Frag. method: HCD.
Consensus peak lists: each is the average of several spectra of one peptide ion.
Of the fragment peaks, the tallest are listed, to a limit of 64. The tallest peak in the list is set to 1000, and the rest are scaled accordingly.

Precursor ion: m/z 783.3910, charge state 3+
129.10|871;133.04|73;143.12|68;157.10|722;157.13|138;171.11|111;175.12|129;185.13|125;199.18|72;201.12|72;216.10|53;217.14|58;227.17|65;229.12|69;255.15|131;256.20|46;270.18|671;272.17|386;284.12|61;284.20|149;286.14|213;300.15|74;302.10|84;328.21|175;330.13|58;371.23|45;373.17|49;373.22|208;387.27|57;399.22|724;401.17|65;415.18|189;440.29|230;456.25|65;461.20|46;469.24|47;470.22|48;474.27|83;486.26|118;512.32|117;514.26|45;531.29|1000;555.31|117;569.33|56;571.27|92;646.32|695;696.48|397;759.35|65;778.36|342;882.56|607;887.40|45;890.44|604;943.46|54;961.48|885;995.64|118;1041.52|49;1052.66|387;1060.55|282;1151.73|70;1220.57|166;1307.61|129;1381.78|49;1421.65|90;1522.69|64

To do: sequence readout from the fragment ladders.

The precursor sits at m/z 783.3910 with charge 3+, so the neutral mass is 2347.151 Da.

Reading the y ions from the C-terminus, with water plus a proton (19.018) as the start:
y1 175.12: +156.10 = R
y2 272.17: +97.05 = P
y3 373.22: +101.05 = T
y4 474.27: +101.05 = T
y5 531.29: +57.02 = G
y6 646.32: +115.03 = D
y8 890.44: +244.12 = a gap that could be F + P, or L/I + M
y9 961.48: +71.04 = A
y10 1060.55: +99.07 = V
y? 1220.57: +160.02 = a gap that could be C + G
y? 1307.61: +87.04 = S
y? 1421.65: +114.04 = N
y? 1522.69: +101.04 = T
How far from the last y ion to MH+? 825.47 = a gap of unknown composition

b series, read from the N-terminus, beginning at a proton (1.007):
b? 157.10: +156.09 = a gap that could be R, or G + V
b? 270.18: +113.08 = L/I
b? 440.29: +170.11 = a gap that could be A + V, or G + L/I
b? 555.31: +115.02 = D

Between the cleavages of b 555.31 and y 1522.69, by the precursor mass: 271.17 = a gap of unknown composition

The steps fix [156.09]L[170.11]D[271.17]TNS[160.02]VA[244.12]DGTTPR, where a mass stands for residues that they leave open. Each L may be isoleucine.

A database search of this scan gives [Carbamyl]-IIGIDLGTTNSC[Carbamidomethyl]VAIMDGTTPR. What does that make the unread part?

- [Carbamyl]-I: calculated 156.090, observed 156.09
- GI: calculated 170.106, observed 170.11
- LGT: calculated 271.153, observed 271.17
- C[Carbamidomethyl]: calculated 160.031, observed 160.02
- IM: calculated 244.125, observed 244.12
The peptide's calculated mass is 2347.151 Da.

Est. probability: 99%
What each peak is: a(1) 129.10 | C(cam) immonium 133.04 | internal IG-CO 143.12 | b(1) 157.10 | internal AI-CO 157.13 | internal IG 171.11 | y(1) 175.12 | internal AI 185.13 | internal ID-CO 201.12 | internal TN 216.10 | internal ID 229.12 | y(2)-NH3 255.15 | b(2) 270.18 | y(2) 272.17 | internal IGI 284.20 | internal GID 286.14 | internal TTP 300.15 | y(3) 373.22 | internal IGID 399.22 | b(4) 440.29 | y(4) 474.27 | y(5)-NH3 514.26 | y(5) 531.29 | b(5) 555.31 | y(6) 646.32 | y(7)-H2O 759.35 | y(8) 890.44 | y(9)-H2O 943.46 | y(9) 961.48 | y(10) 1060.55 | y(11) 1220.57 | y(12) 1307.61 | y(13) 1421.65 | y(14) 1522.69